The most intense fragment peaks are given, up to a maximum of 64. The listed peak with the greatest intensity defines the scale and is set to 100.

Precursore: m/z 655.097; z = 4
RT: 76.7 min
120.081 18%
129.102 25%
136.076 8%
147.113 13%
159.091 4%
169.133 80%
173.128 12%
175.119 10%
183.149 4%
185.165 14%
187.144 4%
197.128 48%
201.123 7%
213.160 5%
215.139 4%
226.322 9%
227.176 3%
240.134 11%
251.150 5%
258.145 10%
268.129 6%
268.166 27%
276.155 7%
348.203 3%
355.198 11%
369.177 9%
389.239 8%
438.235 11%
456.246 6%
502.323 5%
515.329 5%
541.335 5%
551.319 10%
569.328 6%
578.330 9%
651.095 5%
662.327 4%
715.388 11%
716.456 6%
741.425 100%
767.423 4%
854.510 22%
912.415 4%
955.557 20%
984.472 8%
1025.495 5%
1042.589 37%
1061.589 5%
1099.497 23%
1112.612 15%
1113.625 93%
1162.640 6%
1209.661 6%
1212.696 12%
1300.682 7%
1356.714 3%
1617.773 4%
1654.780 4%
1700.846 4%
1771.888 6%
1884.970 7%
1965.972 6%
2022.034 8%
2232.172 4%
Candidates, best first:
#1 QGVTPLHLASQEGHTDMVTLLLEK	very strong
Monoisotopic mass: 2616.3581 Da
Matched intensity: 18%
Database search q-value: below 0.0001
Protein match: Ankyrin 2 (Ank2, F1M5N3)
Species: Rattus norvegicus
Observed mass: 2616.359 Da
Residues whose order the peaks leave open: Q1-T4, P5-L6, S10-E12, G13-H14, D16-V18, T19-L20
Fragment matches:
m/z 147.113: y1
m/z 276.155: y2
m/z 389.239: y3
m/z 502.323: y4
m/z 716.456: y6
m/z 1061.589: y9
m/z 1162.640: y10
m/z 1356.714: y12
m/z 1700.846: y15
m/z 1771.888: y16
m/z 1884.970: y17
m/z 2022.034: y18
m/z 2232.172: y20
m/z 129.102: y1-H2O
m/z 258.145: y2-H2O
m/z 268.129: b3-NH3
m/z 369.177: b4-NH3
m/z 578.330: b6-H2O
m/z 715.388: b7-H2O
m/z 1654.780: b16-NH3

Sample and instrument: Sample: Rattus norvegicus. Experimental condition: strain: Brown Norway; material: visual cortex; treatment: orchiectomy. The digestion used trypsin. Mass spectrometer used: Orbitrap Exploris 480.